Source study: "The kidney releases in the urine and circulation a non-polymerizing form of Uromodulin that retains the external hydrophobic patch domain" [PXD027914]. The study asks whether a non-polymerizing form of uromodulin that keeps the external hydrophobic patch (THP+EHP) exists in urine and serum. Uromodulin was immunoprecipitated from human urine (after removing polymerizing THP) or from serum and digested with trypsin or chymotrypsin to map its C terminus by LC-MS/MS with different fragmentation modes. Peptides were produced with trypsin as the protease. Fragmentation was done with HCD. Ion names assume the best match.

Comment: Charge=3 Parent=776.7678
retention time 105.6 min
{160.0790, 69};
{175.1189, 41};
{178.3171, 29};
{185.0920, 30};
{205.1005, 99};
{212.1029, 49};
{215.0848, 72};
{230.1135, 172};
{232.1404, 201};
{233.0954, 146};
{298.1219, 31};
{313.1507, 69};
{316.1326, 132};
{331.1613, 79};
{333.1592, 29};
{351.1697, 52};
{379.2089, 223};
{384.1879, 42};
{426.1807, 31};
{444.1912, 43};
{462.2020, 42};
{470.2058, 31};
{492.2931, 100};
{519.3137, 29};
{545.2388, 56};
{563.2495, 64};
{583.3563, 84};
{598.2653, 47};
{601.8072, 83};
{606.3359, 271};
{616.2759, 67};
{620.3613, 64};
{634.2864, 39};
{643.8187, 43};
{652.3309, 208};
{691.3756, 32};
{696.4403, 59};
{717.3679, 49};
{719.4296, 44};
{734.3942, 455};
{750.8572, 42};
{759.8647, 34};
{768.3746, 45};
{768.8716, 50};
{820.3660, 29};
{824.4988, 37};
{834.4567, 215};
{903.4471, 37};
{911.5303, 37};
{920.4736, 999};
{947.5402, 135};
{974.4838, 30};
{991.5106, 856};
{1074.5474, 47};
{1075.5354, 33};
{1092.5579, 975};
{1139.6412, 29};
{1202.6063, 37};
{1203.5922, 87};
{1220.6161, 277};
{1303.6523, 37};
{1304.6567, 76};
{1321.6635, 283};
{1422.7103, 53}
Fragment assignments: 519.3137 = y5, 620.3613 = y6 +T, 719.4296 = y7 +V, 834.4567 = y8 +D, 947.5402 = y9 +I, 583.3563 = b6, 696.4403 = b7 +L, 824.4988 = b8 +Q, 911.5303 = b9 +S, 1139.6412 = b11 +LD, 691.3756 = b13++ +NQ
Candidate: KQAVGVLQSLDNQIDVTTGTLK
Chance of being right: 90%
Alternatives: -
PTMs: none; Calculated mass: 2327.2696 Da; Intensity explained: 10%; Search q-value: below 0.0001; Measured neutral mass: 2327.282 Da
Looks chimeric with: MTTQTAWQNLFGR, charge 2, m/z 777.38; its peaks: 175.1189 = y1, 232.1404 = y2, 233.0954 = b2, 379.2089 = y3, 462.2020 = b4, 492.2931 = y4, 563.2495 = b5, 606.3359 = y5, 634.2864 = b6, 734.3942 = y6, 820.3660 = b7, 920.4736 = y7, 991.5106 = y8, 1092.5579 = y9, 1220.6161 = y10, 1321.6635 = y11, 1422.7103 = y12